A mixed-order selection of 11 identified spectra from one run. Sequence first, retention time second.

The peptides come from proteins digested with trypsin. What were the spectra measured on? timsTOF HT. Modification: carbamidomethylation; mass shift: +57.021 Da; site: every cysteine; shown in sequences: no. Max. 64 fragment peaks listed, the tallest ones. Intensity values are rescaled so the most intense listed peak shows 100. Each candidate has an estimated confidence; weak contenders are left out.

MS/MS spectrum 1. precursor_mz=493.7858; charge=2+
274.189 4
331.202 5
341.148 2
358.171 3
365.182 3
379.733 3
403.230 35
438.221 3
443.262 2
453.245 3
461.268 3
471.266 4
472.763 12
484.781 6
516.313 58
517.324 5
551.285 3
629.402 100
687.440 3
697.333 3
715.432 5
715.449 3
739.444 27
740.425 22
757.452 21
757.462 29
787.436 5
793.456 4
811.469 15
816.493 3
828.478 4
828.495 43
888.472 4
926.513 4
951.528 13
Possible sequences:
1) GTAQLIEVR (confidence 99%)
Fragment matches: 274.189 is y2; 341.148 is b4-NH3; 358.171 is b4; 403.230 is y3; 453.245 is b5-H2O; 484.781 is parent-H2O²⁺; 516.313 is y4; 629.402 is y5; 739.444 is y6-H2O; 740.425 is y6-NH3; 757.452 is y6; 811.469 is y7-NH3; 828.495 is y7
Elution time: 49.2 minutes

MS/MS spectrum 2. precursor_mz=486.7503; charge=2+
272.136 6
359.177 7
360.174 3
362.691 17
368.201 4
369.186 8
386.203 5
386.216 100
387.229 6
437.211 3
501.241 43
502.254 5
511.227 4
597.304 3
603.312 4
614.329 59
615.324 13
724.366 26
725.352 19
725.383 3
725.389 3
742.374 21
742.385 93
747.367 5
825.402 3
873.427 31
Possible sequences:
1) VMQLDPNR (confidence 99%)
Fragment matches: 272.136 is y2-NH3; 359.177 is b3; 362.691 is y6-H2O²⁺; 369.186 is y3-NH3; 386.216 is y3; 437.211 is y7²⁺; 501.241 is y4; 597.304 is y5-NH3; 614.329 is y5; 724.366 is y6-H2O; 725.352 is y6-NH3; 742.385 is y6; 873.427 is y7
Elution time: 39.3 minutes

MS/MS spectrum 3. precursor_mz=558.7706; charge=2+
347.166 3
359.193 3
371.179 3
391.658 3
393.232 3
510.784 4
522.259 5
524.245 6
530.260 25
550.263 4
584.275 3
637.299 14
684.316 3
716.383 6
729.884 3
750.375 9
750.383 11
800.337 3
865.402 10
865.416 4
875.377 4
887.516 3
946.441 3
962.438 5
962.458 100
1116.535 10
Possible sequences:
1) GPPDLDEAFR (confidence 99%)
Fragment matches: 393.232 is y3; 522.259 is y4; 530.260 is y9²⁺; 550.263 is parent-NH3²⁺; 637.299 is y5; 750.375 is y6; 865.402 is y7; 962.458 is y8; 1116.535 is parent
Elution time: 56.7 minutes

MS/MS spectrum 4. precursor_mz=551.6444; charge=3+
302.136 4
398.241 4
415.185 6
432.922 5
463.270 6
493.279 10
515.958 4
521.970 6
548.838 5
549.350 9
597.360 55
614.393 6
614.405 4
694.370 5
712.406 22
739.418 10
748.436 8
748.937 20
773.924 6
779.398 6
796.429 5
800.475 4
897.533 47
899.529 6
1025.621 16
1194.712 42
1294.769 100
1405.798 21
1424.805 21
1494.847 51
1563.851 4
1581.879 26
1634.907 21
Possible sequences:
1) ASAETPAKPWNIVLR (confidence 99%)
Fragment matches: 302.136 is internal-AET; 398.241 is internal-TPAK; 548.838 is y9²⁺; 597.360 is y10²⁺; 614.393 is y5; 694.370 is internal-PAKPWN; 712.406 is y12²⁺; 739.418 is y13-NH3²⁺; 800.475 is y6; 897.533 is y7; 1025.621 is y8; 1294.769 is y11; 1405.798 is y12-H2O; 1494.847 is y13; 1563.851 is y14-H2O; 1581.879 is y14
Elution time: 66.1 minutes

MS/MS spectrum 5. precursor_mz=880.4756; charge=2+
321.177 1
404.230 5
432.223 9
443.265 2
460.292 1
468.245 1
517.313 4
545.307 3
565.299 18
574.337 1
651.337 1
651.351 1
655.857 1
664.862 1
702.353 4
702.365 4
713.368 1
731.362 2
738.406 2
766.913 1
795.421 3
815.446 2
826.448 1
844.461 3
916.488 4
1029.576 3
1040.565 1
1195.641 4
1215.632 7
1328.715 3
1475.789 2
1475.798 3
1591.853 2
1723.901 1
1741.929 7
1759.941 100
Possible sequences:
1) GIGGFLGELTLHPFSSK (confidence 99%)
Fragment matches: 321.177 is y3; 404.230 is a5; 432.223 is b5; 468.245 is y4; 517.313 is a6; 545.307 is b6; 565.299 is y5; 655.857 is y12-H2O²⁺; 664.862 is y12²⁺; 702.353 is y6; 713.368 is b8-H2O; 731.362 is b8; 738.406 is y13²⁺; 766.913 is y14²⁺; 795.421 is y15²⁺; 815.446 is y7; 826.448 is b9-H2O; 844.461 is b9; 916.488 is y8; 1029.576 is y9; 1040.565 is b11-H2O; 1195.641 is b12; 1215.632 is y11; 1328.715 is y12; 1475.789 is y13; 1759.941 is parent
Elution time: 89.8 minutes

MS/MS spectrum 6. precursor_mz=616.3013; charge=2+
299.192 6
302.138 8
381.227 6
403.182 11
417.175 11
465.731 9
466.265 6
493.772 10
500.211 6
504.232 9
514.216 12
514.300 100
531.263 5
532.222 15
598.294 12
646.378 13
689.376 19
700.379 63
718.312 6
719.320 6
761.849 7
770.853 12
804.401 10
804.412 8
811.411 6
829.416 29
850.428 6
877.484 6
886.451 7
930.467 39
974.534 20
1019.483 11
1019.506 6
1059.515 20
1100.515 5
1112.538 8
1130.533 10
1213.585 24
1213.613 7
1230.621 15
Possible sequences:
1) TAETEWPELR (confidence 99%)
Fragment matches: 302.138 is b3; 403.182 is b4; 417.175 is internal-TEW; 465.731 is y7²⁺; 504.232 is a5; 514.216 is b5-H2O; 514.300 is y4; 532.222 is b5; 700.379 is y5; 718.312 is b6; 811.411 is y6-H2O; 829.416 is y6; 930.467 is y7; 1059.515 is y8; 1112.538 is y9-H2O; 1130.533 is y9
Elution time: 56.8 minutes

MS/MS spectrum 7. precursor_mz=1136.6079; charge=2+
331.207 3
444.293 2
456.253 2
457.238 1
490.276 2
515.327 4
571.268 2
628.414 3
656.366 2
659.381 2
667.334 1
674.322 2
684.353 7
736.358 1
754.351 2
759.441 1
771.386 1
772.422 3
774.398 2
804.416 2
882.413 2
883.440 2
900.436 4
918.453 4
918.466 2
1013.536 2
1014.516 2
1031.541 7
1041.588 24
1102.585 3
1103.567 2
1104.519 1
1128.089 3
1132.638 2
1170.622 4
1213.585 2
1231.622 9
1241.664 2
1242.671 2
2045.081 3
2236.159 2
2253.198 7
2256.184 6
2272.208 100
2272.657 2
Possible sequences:
1) QVLDDISFIAEPGQMIALVGR (confidence 99%)
Fragment matches: 331.207 is y3; 444.293 is y4; 456.253 is b4; 515.327 is y5; 571.268 is b5; 628.414 is y6; 667.334 is b6-NH3; 684.353 is b6; 754.351 is b7-NH3; 759.441 is y7; 771.386 is b7; 900.436 is b8-H2O; 918.453 is b8; 1013.536 is b9-H2O; 1014.516 is b9-NH3; 1031.541 is b9; 1041.588 is y10; 1102.585 is b10; 1128.089 is parent-NH3²⁺; 1170.622 is y11; 1231.622 is b11; 1241.664 is y12; 1242.671 is y12 iso1; 2045.081 is y19; 2272.208 is parent
Elution time: 101.9 minutes

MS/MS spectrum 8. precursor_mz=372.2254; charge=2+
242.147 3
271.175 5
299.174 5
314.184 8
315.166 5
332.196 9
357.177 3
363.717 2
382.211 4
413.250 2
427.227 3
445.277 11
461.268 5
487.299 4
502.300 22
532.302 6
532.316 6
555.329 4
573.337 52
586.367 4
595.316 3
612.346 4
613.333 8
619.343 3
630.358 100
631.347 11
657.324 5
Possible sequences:
1) LGAGLQGK (confidence 99%)
Fragment matches: 242.147 is b3; 271.175 is a4; 299.174 is b4; 314.184 is y3-H2O; 315.166 is y3-NH3; 332.196 is y3; 363.717 is parent-NH3²⁺; 445.277 is y4; 502.300 is y5; 573.337 is y6; 613.333 is y7-NH3; 630.358 is y7
Elution time: 29.1 minutes

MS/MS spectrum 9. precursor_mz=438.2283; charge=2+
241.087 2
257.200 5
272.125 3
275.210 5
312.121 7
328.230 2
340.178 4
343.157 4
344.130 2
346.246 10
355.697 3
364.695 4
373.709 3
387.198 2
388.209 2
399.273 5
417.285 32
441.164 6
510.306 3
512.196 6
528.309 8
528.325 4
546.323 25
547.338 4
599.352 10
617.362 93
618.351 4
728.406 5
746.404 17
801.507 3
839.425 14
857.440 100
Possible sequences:
1) EEAEAAKK (confidence 99%)
Fragment matches: 241.087 is b2-H2O; 257.200 is y2-H2O; 272.125 is internal-AEA; 275.210 is y2; 312.121 is b3-H2O; 346.246 is y3; 364.695 is y7-H2O²⁺; 373.709 is y7²⁺; 399.273 is y4-H2O; 417.285 is y4; 441.164 is b4-H2O; 512.196 is b5-H2O; 528.309 is y5-H2O; 546.323 is y5; 599.352 is y6-H2O; 617.362 is y6; 728.406 is y7-H2O; 746.404 is y7
Elution time: 14.9 minutes

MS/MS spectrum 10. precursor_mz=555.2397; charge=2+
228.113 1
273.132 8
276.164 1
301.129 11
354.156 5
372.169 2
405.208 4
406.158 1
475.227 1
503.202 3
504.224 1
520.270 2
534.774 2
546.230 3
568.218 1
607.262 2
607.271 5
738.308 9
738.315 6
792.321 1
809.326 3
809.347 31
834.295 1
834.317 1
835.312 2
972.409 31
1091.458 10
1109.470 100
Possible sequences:
1) HYAMSDETR (confidence 99%)
Fragment matches: 273.132 is a2; 276.164 is y2; 301.129 is b2; 354.156 is b3-H2O; 372.169 is b3; 405.208 is y3; 503.202 is b4; 546.230 is parent-H2O²⁺; 607.271 is y5; 738.308 is y6; 792.321 is y7-NH3; 809.347 is y7; 834.317 is b7; 972.409 is y8; 1109.470 is parent
Elution time: 24.1 minutes

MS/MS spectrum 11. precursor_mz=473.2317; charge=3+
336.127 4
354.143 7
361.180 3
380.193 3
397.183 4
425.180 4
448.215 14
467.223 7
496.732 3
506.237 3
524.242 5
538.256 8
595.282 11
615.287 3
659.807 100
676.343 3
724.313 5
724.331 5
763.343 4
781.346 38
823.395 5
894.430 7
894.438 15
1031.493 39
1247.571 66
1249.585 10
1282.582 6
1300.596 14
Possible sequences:
1) VASEHLGEFSGER (confidence 99%)
Fragment matches: 336.127 is internal-SEH-H2O; 354.143 is internal-SEH; 361.180 is y3; 380.193 is internal-EHL; 425.180 is internal-ASEH; 448.215 is y4; 467.223 is parent-H2O³⁺; 506.237 is b5-H2O; 524.242 is b5; 595.282 is y5; 615.287 is y11-H2O²⁺; 659.807 is y12²⁺; 676.343 is b7-H2O; 724.331 is y6; 763.343 is y7-H2O; 781.346 is y7; 823.395 is b8; 894.430 is y8; 1031.493 is y9; 1247.571 is y11; 1300.596 is y12-H2O
Elution time: 39.9 minutes